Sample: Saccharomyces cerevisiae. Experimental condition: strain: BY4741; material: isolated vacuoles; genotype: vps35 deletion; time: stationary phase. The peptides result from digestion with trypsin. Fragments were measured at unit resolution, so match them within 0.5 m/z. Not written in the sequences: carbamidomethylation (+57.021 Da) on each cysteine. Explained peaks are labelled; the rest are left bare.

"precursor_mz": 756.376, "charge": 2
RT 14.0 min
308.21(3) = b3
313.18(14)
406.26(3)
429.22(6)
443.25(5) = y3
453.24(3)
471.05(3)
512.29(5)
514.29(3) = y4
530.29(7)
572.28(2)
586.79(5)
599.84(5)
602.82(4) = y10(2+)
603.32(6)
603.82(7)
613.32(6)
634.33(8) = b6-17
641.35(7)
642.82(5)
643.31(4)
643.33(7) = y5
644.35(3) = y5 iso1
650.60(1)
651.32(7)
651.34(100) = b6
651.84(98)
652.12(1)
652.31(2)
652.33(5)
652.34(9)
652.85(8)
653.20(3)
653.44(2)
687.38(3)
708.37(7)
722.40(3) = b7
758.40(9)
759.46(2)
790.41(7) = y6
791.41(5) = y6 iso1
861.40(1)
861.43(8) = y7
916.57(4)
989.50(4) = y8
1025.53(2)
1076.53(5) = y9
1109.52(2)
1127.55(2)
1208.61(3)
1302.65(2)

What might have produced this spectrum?
PIPQSQAFEAMHR [near certain, 99%]